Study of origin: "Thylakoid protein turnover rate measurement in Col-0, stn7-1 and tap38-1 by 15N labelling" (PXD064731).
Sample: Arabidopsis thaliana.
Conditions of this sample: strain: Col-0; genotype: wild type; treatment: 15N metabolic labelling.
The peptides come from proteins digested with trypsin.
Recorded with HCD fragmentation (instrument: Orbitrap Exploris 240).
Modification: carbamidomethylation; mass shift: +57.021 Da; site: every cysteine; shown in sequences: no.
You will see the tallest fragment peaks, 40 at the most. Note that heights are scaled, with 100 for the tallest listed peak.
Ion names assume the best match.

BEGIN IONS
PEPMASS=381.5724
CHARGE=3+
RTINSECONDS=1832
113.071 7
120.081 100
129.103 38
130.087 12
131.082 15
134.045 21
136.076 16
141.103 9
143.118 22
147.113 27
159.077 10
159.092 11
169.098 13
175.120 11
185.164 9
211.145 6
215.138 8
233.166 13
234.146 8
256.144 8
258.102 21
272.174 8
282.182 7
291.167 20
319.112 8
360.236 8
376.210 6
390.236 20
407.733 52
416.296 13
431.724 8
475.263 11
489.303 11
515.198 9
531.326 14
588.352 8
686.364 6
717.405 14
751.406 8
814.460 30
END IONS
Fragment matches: {"y1": 147.113, "y2": 234.146, "y3": 291.167, "y4": 390.236, "y5": 489.303, "y1-H2O": 129.103, "y1-NH3": 130.087}
Peptide: MKPLALVVGSK
P(correct): 99%
Modified residues: none; Molecular formula: C52H95N13O13S; Mass error: +5.3 ppm; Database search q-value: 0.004; Protein match: Peptidyl-prolyl cis-trans isomerase FKBP17-2, chloroplastic (FKBP17-2, Q9LDY5); Protein's organism: Arabidopsis thaliana; Precursor neutral mass: 1141.695 Da